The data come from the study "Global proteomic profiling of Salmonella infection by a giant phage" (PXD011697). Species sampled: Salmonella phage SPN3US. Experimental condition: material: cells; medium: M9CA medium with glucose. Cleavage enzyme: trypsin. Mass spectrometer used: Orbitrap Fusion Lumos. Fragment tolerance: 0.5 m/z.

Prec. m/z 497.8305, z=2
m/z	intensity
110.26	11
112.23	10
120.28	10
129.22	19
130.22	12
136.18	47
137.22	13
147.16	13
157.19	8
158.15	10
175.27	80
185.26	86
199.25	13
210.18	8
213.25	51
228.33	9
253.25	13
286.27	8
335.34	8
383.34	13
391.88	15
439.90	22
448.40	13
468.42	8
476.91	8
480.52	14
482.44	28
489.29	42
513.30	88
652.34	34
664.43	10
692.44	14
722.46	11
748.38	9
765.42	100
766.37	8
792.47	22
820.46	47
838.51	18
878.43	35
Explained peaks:
175.27,y1
513.30,y4
335.34,y5(2+)
391.88,y6(2+)
448.40,y7(2+)
213.25,b2
482.44,b4
692.44,b6
820.46,b7
157.19,y1-18
158.15,y1-17
286.27,y2-17
185.26,a2
489.29,precursor-18(2+)
Peptide call: VLLRPLQR (secure)
PTMs: none; Elemental formula: C45H83N15O10; Precursor mass error: +1.7 ppm; Share of listed intensity explained: 50%; Bond coverage: 6 of 7; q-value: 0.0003; Observed mass: 993.646 Da